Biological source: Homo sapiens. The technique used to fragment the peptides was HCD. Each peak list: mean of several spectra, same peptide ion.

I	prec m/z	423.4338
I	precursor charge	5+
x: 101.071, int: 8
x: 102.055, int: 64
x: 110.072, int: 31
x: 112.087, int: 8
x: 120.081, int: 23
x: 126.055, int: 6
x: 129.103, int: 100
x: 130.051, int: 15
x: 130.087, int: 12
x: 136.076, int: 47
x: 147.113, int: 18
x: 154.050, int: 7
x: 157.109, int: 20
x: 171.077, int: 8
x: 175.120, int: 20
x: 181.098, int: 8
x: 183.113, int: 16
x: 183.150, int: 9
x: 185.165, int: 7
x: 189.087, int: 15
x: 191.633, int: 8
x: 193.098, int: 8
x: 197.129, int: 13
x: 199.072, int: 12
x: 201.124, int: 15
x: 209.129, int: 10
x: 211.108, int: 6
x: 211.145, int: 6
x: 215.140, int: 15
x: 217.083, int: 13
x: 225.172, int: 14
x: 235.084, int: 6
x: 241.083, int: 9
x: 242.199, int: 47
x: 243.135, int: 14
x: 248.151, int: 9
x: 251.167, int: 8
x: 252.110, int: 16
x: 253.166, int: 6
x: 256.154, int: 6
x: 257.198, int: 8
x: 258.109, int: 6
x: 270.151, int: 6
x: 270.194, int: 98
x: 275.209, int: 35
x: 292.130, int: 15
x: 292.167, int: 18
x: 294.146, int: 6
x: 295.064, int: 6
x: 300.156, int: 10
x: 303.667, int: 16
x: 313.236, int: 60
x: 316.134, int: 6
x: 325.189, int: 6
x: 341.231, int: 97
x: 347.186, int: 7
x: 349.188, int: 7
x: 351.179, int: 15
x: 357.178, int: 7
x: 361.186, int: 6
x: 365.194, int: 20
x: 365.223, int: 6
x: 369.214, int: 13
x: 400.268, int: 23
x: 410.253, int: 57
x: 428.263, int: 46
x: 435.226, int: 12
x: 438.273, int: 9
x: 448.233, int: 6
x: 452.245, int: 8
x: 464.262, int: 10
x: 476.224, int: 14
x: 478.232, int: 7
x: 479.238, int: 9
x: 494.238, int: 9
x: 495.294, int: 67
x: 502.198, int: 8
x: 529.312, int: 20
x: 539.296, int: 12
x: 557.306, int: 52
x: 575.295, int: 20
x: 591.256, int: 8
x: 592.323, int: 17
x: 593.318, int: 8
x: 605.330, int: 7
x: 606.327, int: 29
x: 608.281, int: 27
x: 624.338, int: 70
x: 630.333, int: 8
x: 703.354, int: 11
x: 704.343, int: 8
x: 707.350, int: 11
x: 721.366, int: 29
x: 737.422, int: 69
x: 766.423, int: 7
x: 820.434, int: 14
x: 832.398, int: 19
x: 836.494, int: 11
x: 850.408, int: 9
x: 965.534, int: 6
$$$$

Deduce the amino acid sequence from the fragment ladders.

Given a precursor m/z of 423.4338 and a charge of 5+, the neutral mass equals 2112.133 Da.

y ladder, starting at 19.018 for water plus a proton, read from the C-terminus:
y1 147.113: +128.095 = K
y2 275.209: +128.096 = K
y3 438.273: +163.064 = Y
y4 495.294: +57.021 = G
y5 624.338: +129.044 = E
y6 737.422: +113.084 = L/I
y7 836.494: +99.072 = V
y8 965.534: +129.040 = E
From the last y ion to the intact peptide (MH+): 1147.61 = a stretch that the mass alone does not identify

b series, reading in from the N-terminus, initial value a proton (1.007):
b2 270.194: +269.187 = a gap that fits L/I + R (order open)
b3 341.231: +71.037 = A
b4 428.263: +87.032 = S
b5 557.306: +129.043 = E

From b 557.306, y 965.534 and the neutral mass: 591.31 = a stretch that the mass alone does not identify

Partial sequence: (269.187 Da)ASE(591.31 Da)EVLEGYKK. Mass does not tell L from I, so L stands for either.

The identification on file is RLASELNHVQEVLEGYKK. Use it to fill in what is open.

269.187 Da is RL, whose residues add up to 269.185.
591.31 Da is LNHVQ, whose residues add up to 591.313.
Calculated mass 2112.133 Da; observed 2112.133 Da.

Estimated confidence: 99%
Fragment matches:
imm Q	101.071
imm E	102.055
imm H	110.072
imm R-NH3	112.087
y1-H2O	129.103
y1-NH3	130.087
imm Y	136.076
y1	147.113
internal-SE-CO	189.087
internal-SE-H2O	199.072
internal-EL-CO	215.140
internal-SE	217.083
a2	242.199
internal-EL	243.135
y4++	248.151
internal-NH	252.110
b2-NH3	253.166
y2-H2O	257.198
internal-QE	258.109
b5-H2O++	270.151
b2	270.194
y2	275.209
internal-YK	292.167
internal-LEG	300.156
y5-H2O++	303.667
a3	313.236
b3	341.231
internal-GYK	349.188
internal-NHV	351.179
internal-ELN	357.178
internal-LNH	365.194
y6++	369.214
a4	400.268
b4-H2O	410.253
b4	428.263
y3	438.273
b8-H2O++	452.245
internal-LNHV	464.262
internal-EGYK	478.232
internal-NHVQ	479.238
internal-ELNH	494.238
y4	495.294
a5	529.312
b5-H2O	539.296
b5	557.306
y5-H2O	606.327
y5	624.338
b11-H2O++	630.333
y6	737.422
b7-H2O	766.423
y7	836.494
y8	965.534